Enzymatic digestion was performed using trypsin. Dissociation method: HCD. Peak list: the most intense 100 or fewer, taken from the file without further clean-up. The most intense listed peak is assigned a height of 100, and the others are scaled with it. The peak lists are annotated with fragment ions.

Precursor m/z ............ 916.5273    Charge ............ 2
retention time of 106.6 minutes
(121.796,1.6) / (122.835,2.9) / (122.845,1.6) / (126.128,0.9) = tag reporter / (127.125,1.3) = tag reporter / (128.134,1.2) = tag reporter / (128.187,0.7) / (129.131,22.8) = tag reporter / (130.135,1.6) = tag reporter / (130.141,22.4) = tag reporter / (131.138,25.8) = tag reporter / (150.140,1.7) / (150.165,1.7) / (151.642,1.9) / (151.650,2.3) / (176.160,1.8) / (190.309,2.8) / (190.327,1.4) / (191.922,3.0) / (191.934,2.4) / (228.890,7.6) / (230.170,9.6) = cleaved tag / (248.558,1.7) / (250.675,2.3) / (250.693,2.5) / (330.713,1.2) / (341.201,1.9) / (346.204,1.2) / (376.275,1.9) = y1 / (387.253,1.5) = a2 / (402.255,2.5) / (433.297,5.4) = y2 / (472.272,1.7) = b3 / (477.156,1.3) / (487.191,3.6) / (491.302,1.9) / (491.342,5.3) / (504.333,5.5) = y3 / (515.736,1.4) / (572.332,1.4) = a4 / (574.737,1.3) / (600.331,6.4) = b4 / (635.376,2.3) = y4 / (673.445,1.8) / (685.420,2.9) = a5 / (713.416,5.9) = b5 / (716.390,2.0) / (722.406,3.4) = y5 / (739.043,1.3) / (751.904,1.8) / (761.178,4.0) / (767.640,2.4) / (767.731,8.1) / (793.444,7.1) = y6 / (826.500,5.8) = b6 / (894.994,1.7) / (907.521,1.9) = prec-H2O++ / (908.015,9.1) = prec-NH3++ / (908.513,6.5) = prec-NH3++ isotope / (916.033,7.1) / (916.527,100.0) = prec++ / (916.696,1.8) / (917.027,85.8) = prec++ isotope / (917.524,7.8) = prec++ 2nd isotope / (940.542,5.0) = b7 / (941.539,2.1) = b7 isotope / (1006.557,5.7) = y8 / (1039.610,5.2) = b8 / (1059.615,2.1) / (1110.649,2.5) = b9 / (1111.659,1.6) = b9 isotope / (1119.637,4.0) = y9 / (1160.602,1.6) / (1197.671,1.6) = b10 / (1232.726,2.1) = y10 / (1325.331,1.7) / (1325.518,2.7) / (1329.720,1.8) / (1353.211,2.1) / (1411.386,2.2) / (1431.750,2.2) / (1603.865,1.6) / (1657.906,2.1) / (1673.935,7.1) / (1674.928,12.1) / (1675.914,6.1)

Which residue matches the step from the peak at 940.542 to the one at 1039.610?
The spacing of 99.068 matches valine (V), whose residue mass is 99.068.

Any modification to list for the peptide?
Yes, it is modified: a TMT 6/10/11-plex tag on the N-terminus and a TMT 6/10/11-plex tag on K14.

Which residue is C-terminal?
It is lysine (K).

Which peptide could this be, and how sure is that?
[+229.1629]-GQGQIINVASMAGK[+229.1629] - confident, 99%

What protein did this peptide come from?
SDR family oxidoreductase (H0N82_04990, A0A853J2Y1), residues 133 to 146 (shared; other genes: 4).